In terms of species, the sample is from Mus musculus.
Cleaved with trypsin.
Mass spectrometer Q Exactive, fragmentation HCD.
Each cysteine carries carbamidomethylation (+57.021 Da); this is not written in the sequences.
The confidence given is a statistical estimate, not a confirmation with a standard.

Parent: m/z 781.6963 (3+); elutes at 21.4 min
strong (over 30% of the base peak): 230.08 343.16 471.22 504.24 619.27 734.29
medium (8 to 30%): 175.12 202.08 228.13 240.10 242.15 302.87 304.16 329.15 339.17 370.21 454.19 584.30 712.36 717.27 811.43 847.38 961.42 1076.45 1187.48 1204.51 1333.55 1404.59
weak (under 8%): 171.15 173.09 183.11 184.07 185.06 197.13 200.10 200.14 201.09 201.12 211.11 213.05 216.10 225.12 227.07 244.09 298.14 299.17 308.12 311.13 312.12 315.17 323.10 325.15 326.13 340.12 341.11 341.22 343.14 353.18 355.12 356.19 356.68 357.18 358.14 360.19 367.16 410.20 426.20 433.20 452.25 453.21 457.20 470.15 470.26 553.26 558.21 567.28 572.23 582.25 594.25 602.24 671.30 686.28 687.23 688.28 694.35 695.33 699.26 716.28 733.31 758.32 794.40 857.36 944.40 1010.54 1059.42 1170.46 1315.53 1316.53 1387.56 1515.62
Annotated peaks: 175.12 (y(1) +R); 304.16 (y(2) +E); 433.20 (y(3) +E); 504.24 (y(4) +A); 619.27 (y(5) +D); 734.29 (y(6) +N(deam)); 847.38 (y(7) +L); 961.42 (y(8) +N); 1076.45 (y(9) +D); 1204.51 (y(10) +Q); 1333.55 (y(11) +E); 1404.59 (y(12) +A); 230.08 (b(2) +ND); 343.16 (b(3) +L); 471.22 (b(4) +Q); 584.30 (b(5) +L); 712.36 (b(6) +Q); 811.43 (b(7) +V); 602.24 (y(5)-NH3); 716.28 (y(6)-H2O); 717.27 (y(6)-NH3); 944.40 (y(8)-NH3); 1059.42 (y(9)-NH3); 1187.48 (y(10)-NH3); 1315.53 (y(11)-H2O); 1316.53 (y(11)-NH3); 1387.56 (y(12)-NH3); 1515.62 (y(13)-NH3); 758.32 (y(13)-NH3^2+); 213.05 (b(2)-NH3); 325.15 (b(3)-H2O); 326.13 (b(3)-NH3); 453.21 (b(4)-H2O); 454.19 (b(4)-NH3); 567.28 (b(5)-NH3); 694.35 (b(6)-H2O); 695.33 (b(6)-NH3); 794.40 (b(7)-NH3); 202.08 (a(2)); 315.17 (a(3)); 173.09 (internal-AE-CO); 200.10 (internal-QA); 200.14 (internal-QV-CO); 201.09 (internal-AE); 216.10 (internal-QD-CO); 228.13 (internal-QV); 242.15 (internal-LQ); 244.09 (internal-QD); 299.17 (internal-VQA); 311.13 (internal-QAE-H2O); 329.15 (internal-QAE); 341.22 (internal-LQV); 356.19 (internal-QVQ); 357.18 (internal-DLQ); 358.14 (internal-QDN); 370.21 (internal-QLQ); 457.20 (internal-QAEQ); 470.26 (internal-DLQL)
Peptide: NDLQLQVQAEQDNLN(deam)DAEER (99%)
Modified residues: deamidation on N15 | Elemental formula: C94H151N29O41 | Matched intensity: 80% | Bond coverage: 18 of 19 | Organism: Mus musculus | Order not shown by the fragments: N1-D2